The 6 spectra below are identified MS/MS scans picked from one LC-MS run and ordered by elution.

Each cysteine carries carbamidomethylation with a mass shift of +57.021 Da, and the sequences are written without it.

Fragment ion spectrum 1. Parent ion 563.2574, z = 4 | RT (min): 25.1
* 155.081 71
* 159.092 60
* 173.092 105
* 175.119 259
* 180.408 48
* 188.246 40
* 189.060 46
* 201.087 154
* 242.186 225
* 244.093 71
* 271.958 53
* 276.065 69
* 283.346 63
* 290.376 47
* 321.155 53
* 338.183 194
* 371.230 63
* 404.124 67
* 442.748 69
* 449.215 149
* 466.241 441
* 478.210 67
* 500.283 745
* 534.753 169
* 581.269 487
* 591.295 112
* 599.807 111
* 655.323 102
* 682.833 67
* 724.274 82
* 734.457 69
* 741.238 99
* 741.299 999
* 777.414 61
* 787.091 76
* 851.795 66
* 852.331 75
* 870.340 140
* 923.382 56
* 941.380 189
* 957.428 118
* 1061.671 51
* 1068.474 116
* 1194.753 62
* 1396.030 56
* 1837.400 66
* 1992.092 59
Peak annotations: EA-CO internal 173.092; y1 175.119; EA internal 201.087; b2 242.186; DQ internal 244.093; CD internal 276.065; y2-NH3 321.155; y2 338.183; b3 371.230; CDQ internal 404.124; y3-NH3 449.215; y3 466.241; b10^2+ 534.753; y4 581.269; b11^2+ 591.295; b12^2+ 655.323; y5-NH3 724.274; y5 741.299; y6-H2O 852.331; y6 870.340; y7 941.380
Best hit: LKEAEESHGSLQAECDQYR
Probability: 0.99
Formula: C92H144N28O36S

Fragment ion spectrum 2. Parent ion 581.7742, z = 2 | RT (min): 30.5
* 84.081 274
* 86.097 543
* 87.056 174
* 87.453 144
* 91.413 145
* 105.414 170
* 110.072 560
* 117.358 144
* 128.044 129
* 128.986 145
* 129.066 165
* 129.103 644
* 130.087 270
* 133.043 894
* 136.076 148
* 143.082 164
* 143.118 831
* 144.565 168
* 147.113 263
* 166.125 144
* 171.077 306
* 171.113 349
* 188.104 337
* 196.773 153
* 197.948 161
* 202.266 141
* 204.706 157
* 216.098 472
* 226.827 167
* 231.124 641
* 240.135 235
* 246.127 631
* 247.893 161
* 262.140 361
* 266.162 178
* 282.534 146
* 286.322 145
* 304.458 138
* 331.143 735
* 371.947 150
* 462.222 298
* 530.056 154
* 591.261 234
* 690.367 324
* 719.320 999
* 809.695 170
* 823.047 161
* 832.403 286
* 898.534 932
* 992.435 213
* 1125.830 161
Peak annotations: imm. K-NH3 84.081; imm. L/I 86.097; y1-H2O 129.103; y1-NH3 130.087; imm. C(cam) 133.043; a2 143.118; y1 147.113; b2 171.113; y2 262.140; b3 331.143; y4 462.222; y5 591.261; y7 719.320; y8 832.403; y9 992.435
Best hit: AVCLGAEAEDK
Probability: 0.99
Formula: C47H79N13O19S
Organism: Dicentrarchus labrax

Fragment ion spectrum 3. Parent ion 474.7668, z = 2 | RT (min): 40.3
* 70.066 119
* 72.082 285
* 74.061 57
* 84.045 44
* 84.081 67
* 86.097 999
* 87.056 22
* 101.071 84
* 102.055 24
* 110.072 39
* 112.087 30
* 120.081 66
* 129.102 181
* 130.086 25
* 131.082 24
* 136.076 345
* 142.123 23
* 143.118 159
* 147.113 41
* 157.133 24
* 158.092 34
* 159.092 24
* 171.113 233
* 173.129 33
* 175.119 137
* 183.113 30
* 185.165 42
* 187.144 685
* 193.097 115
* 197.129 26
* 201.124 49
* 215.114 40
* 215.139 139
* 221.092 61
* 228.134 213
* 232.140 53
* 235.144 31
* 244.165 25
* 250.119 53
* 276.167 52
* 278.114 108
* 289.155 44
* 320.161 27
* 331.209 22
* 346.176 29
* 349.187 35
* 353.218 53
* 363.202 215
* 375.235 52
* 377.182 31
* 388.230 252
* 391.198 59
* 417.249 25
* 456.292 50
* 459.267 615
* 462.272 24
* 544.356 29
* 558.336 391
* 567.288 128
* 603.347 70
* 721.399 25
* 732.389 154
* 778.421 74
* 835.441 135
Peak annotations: imm. V 72.082; imm. L/I 86.097; imm. R-NH3 112.087; imm. Y 136.076; a2 143.118; y1-NH3 158.092; b2 171.113; y1 175.119; GY-CO internal 193.097; y2-NH3 215.114; GY internal 221.092; b3 228.134; y2 232.140; GGY internal 278.114; GYV internal 320.161; y3 331.209; a4 363.202; GGYV internal 377.182; y4 388.230; b4 391.198; y5 459.267; y6 558.336; y7 721.399; y8 778.421; y9 835.441
Best hit: LGGYVAGVGR
Probability: 0.99
Formula: C42H69N13O12
Organism: Dicentrarchus labrax

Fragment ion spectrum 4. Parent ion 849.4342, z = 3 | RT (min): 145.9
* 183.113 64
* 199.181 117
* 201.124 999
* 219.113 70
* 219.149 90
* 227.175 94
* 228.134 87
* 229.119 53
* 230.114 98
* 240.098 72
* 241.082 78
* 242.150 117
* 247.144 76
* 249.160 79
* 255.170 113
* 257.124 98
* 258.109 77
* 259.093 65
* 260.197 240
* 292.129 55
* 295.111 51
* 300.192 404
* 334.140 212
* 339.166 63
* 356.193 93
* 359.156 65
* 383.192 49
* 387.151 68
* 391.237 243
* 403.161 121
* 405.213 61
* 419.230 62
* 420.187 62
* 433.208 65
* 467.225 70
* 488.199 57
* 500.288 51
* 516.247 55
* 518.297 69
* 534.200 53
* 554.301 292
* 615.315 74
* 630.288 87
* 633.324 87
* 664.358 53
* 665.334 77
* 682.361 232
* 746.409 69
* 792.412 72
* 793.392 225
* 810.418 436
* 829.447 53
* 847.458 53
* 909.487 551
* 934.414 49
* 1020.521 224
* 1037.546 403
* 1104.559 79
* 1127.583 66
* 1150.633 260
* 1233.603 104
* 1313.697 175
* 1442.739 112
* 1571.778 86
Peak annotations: b2-H2O 183.113; b2 201.124; FA internal 219.113; VF-CO internal 219.149; QV internal 228.134; DL internal 229.119; TQ internal 230.114; QE-H2O internal 240.098; EE-H2O internal 241.082; LQ internal 242.150; VF internal 247.144; QQ internal 257.124; QE internal 258.109; EE internal 259.093; y2 260.197; QY internal 292.129; YM internal 295.111; b3 300.192; FAD internal 334.140; QVQ internal 356.193; TQE internal 359.156; QEE internal 387.151; y3 391.237; YLQ internal 405.213; QQY internal 420.187; VFAD internal 433.208; TQEE internal 488.199; b5-H2O 500.288; b5 518.297; y4 554.301; b6-H2O 615.315; b6 633.324; y5-NH3 665.334; y5 682.361; b7 746.409; y6-NH3 793.392; y6 810.418; b8-H2O 829.447; b8 847.458; y7 909.487; y8-NH3 1020.521; y8 1037.546; b10 1104.559; y9 1150.633; b11 1233.603; y10 1313.697; y11 1442.739; y12 1571.778
Best hit: SLVFADLTQEEYLQVQQYMLK
Probability: 0.99
Formula: C116H180N26O36S
Organism: Dicentrarchus labrax

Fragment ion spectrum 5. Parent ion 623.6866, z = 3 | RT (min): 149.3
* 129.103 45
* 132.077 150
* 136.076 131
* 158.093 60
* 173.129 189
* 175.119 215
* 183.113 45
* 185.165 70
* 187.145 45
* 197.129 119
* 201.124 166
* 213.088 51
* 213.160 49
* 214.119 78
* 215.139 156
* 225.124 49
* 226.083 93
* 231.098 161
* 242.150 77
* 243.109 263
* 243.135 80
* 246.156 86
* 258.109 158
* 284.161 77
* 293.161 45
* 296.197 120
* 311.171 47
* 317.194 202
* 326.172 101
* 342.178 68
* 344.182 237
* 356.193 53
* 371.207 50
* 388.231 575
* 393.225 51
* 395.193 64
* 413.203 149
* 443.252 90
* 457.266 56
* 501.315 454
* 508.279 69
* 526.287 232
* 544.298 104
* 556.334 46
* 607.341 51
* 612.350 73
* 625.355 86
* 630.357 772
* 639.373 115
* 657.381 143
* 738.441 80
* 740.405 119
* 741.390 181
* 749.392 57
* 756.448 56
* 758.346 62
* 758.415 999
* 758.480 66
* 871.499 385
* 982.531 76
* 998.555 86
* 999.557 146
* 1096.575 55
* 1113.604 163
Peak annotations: y1-NH3 158.093; a2 173.129; y1 175.119; b2-H2O 183.113; LV-CO internal 185.165; IT-CO internal 187.145; IT-H2O internal 197.129; b2 201.124; TE-H2O internal 213.088; LV internal 213.160; VN internal 214.119; IT internal 215.139; EL-H2O internal 225.124; TE internal 231.098; QL internal 242.150; NQ internal 243.109; EL internal 243.135; y2 246.156; QE internal 258.109; b3-H2O 296.197; y3 317.194; ITE-H2O internal 326.172; VNQ internal 342.178; ITE internal 344.182; NQL internal 356.193; y4-NH3 371.207; y4 388.231; TELV internal 443.252; ITEL internal 457.266; y5 501.315; b5-H2O 526.287; b5 544.298; y6-H2O 612.350; y6 630.357; b6-H2O 639.373; b6 657.381; b7-H2O 738.441; y7-H2O 740.405; y7-NH3 741.390; b7 756.448; y7 758.415; y8 871.499; y9-NH3 982.531; b9 998.555; y9 999.557; y10-NH3 1096.575; y10 1113.604
Best hit: LSITELVNQLQEIAAAR
Probability: 0.99
Formula: C81H141N23O27
Organism: Dicentrarchus labrax

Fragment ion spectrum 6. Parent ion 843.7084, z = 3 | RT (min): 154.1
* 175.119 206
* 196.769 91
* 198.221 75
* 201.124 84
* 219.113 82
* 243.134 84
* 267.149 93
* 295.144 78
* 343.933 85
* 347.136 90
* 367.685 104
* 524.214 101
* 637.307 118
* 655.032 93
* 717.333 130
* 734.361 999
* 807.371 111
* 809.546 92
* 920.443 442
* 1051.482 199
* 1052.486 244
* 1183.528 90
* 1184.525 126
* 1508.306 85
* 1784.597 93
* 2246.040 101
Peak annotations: y1 175.119; SI internal 201.124; a2 267.149; b2 295.144; y5^2+ 367.685; b5 524.214; y4 637.307; y5-NH3 717.333; y5 734.361; b8-H2O 807.371; y6 920.443; y7 1051.482; y7 M+1 1052.486; b11 1184.525
Best hit: FFGGDSITMIDYMMWPWFER
Probability: 0.90
Formula: C120H161N25O30S3
Organism: Dicentrarchus labrax

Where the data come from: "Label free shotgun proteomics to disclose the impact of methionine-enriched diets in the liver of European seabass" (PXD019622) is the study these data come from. The sample analysed here came from Dicentrarchus labrax. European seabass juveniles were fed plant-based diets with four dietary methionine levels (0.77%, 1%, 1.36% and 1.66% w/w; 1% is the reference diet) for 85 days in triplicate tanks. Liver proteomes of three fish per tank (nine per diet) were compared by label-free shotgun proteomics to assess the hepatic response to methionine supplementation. Experimental condition: material: liver; time: 85 days of feeding. Digestion of the proteins employed trypsin. These spectra were measured on Q Exactive.